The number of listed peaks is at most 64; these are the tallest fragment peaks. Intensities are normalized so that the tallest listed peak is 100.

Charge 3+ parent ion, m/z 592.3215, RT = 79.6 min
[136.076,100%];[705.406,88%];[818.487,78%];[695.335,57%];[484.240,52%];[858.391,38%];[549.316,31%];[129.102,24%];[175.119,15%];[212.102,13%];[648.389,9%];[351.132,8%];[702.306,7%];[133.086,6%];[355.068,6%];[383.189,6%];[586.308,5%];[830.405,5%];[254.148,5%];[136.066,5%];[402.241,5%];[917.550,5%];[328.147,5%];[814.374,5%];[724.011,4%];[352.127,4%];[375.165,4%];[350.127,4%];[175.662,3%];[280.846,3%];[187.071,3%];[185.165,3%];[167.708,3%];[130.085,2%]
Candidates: {"[+57.0215]-VPETPNYVLGVFNLR": "75%"}
Fragment ions: 129.102 [a1], 136.076 [imm. Y], 175.119 [y1], 212.102 [int PN], 254.148 [b2], 328.147 [int PET], 375.165 [int PNY], 383.189 [b3], 402.241 [y3], 484.240 [b4], 549.316 [y4], 586.308 [prec-H2O+++], 648.389 [y5], 695.335 [b6], 702.306 [int PETPNY], 705.406 [y6], 818.487 [y7], 830.405 [a7], 858.391 [b7], 917.550 [y8]

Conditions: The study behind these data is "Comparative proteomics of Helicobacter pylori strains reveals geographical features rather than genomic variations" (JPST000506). Sample details: organism: Helicobacter pylori. Proteins were proteolysed with trypsin.